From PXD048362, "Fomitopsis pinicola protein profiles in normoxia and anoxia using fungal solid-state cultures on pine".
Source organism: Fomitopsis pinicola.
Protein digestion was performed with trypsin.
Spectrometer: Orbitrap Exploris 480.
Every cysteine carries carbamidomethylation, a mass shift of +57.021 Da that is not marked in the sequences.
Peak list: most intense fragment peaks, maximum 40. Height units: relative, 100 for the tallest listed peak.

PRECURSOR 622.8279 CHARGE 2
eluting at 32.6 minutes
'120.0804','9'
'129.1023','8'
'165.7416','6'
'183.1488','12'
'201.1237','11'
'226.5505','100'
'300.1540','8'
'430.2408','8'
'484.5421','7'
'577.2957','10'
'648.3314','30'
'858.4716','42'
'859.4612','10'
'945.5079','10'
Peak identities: y6 577.2957 | y7 648.3314 | y9 858.4716 | y10 945.5079 | b3 300.1540 | y1-H2O 129.1023
Plausible peptides: {"ADLSPLAGSAQSK": "fairly confident"}
PTMs: none; Elemental formula: C52H89N15O20; Mass error: +0.3 ppm; Explained intensity: 40%; Bonds covered: 4 of 12